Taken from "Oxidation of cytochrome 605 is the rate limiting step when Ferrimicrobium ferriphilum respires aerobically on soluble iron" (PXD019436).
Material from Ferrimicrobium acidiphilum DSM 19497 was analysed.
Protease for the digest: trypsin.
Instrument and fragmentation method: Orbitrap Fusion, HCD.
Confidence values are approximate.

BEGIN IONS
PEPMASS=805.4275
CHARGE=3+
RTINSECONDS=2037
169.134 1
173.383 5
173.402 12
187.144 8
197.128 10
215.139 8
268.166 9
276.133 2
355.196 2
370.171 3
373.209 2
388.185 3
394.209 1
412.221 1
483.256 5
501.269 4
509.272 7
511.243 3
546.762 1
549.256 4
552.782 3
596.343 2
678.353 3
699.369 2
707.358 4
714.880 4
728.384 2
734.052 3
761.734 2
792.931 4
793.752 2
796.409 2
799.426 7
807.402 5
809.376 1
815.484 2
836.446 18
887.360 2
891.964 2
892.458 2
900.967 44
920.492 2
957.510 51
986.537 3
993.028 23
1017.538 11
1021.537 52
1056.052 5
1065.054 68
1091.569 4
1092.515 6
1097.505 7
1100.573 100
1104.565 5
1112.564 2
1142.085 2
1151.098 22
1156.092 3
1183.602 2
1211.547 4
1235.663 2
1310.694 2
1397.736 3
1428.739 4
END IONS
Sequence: LTASGAIESRPGGISPLQ[Deamidated]EFQVR 90%; alternatively LTASGAIESRPGGISPLQEFQ[Deamidated]VR 10%
The site of the modification is ambiguous.
Modifications: deamidation on Q18 | Formula: C105H172N30O35 | Precursor error: +0.2 ppm | Bonds covered: 15 of 22 | Protein's organism: Ferrimicrobium acidiphilum | Stretches of unproven order: P11-I14, E19-R23
What each peak is, taking the likeliest candidate: 187.144 [a2], 197.128 [b2-H2O], 215.139 [b2], 268.166 [b3-H2O], 276.133 [internal FQ], 355.196 [b4-H2O], 373.209 [b4], 412.221 [b5-H2O], 483.256 [b6-H2O], 501.269 [b6], 509.272 [y8 2+], 596.343 [b7-H2O], 678.353 [y5], 699.369 [b15 2+], 714.880 [y13 2+], 734.052 [y21 3+], 792.931 [y14 2+], 799.426 [p-H2O 3+], 807.402 [y6], 836.446 [y15 2+], 891.964 [y16-H2O 2+], 892.458 [y16-NH3 2+], 900.967 [y16 2+], 920.492 [y7], 957.510 [y17 2+], 986.537 [b10], 993.028 [y18 2+], 1017.538 [y8], 1021.537 [y19 2+], 1056.052 [y20-H2O 2+], 1065.054 [y20 2+], 1091.569 [y21-H2O 2+], 1100.573 [y21 2+], 1104.565 [y9], 1142.085 [y22-H2O 2+], 1151.098 [y22 2+], 1397.736 [b15], 1428.739 [y13]